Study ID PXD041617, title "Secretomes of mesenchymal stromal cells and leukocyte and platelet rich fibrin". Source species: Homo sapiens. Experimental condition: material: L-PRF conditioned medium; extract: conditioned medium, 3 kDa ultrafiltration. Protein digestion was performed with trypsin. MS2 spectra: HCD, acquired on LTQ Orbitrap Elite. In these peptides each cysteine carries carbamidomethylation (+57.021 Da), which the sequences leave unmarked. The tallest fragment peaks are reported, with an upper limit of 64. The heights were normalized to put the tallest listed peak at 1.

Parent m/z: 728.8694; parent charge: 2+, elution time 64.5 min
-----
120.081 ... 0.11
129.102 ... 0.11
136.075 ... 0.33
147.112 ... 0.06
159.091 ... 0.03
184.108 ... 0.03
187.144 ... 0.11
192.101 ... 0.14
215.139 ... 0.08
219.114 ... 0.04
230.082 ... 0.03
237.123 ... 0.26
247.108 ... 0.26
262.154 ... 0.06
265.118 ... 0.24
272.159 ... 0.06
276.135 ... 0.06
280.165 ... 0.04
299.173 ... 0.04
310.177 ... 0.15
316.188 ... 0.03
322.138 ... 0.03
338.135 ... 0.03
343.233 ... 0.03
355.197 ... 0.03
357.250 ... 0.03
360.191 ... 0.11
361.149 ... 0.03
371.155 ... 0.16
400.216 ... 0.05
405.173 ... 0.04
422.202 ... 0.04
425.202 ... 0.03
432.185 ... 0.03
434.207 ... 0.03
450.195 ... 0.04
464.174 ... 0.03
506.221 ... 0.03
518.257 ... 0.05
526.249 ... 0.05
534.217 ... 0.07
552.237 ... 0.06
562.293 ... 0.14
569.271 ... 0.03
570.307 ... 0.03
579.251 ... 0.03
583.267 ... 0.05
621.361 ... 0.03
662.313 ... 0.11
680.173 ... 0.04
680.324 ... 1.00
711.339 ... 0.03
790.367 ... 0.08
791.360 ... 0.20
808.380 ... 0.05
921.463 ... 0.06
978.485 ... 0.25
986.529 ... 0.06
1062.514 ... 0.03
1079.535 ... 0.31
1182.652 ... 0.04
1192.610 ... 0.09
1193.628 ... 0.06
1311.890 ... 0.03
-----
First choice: YTITGLQPGTDYK, 99%
PTMs: none; Formula: C66H101N15O22; Share of listed intensity explained: 74%; Backbone bonds with an ion: 11 of 12; Protein's organism: Homo sapiens; Observed mass: 1455.724 Da; Specificity: one end was not made by the enzyme
Ions assigned:
-----
120.081 ... 0.11 ?
129.102 ... 0.11 y1-H2O
136.075 ... 0.33 immonium Y
147.112 ... 0.06 y1
159.091 ... 0.03 ?
184.108 ... 0.03 ?
187.144 ... 0.11 TI-CO internal
192.101 ... 0.14 ?
215.139 ... 0.08 TI internal
219.114 ... 0.04 ?
230.082 ... 0.03 ?
237.123 ... 0.26 a2
247.108 ... 0.26 b2-H2O
262.154 ... 0.06 ?
265.118 ... 0.24 b2
272.159 ... 0.06 ITG internal
276.135 ... 0.06 ?
280.165 ... 0.04 ?
299.173 ... 0.04 GLQ internal
310.177 ... 0.15 y2
316.188 ... 0.03 TIT internal
322.138 ... 0.03 ?
338.135 ... 0.03 ?
343.233 ... 0.03 ?
355.197 ... 0.03 ?
357.250 ... 0.03 ?
360.191 ... 0.11 b3-H2O
361.149 ... 0.03 ?
371.155 ... 0.16 PGTD internal
400.216 ... 0.05 TGLQ internal
405.173 ... 0.04 ?
422.202 ... 0.04 ?
425.202 ... 0.03 y3
432.185 ... 0.03 ?
434.207 ... 0.03 ?
450.195 ... 0.04 ?
464.174 ... 0.03 ?
506.221 ... 0.03 ?
518.257 ... 0.05 b5-H2O
526.249 ... 0.05 y4
534.217 ... 0.07 PGTDY internal
552.237 ... 0.06 ?
562.293 ... 0.14 ?
569.271 ... 0.03 ?
570.307 ... 0.03 ?
579.251 ... 0.03 ?
583.267 ... 0.05 y5
621.361 ... 0.03 ?
662.313 ... 0.11 y6-H2O
680.173 ... 0.04 ?
680.324 ... 1.00 y6
711.339 ... 0.03 ?
790.367 ... 0.08 y7-H2O
791.360 ... 0.20 y7-NH3
808.380 ... 0.05 y7
921.463 ... 0.06 y8
978.485 ... 0.25 y9
986.529 ... 0.06 ?
1062.514 ... 0.03 y10-NH3
1079.535 ... 0.31 y10
1182.652 ... 0.04 ?
1192.610 ... 0.09 y11
1193.628 ... 0.06 ?
1311.890 ... 0.03 ?
-----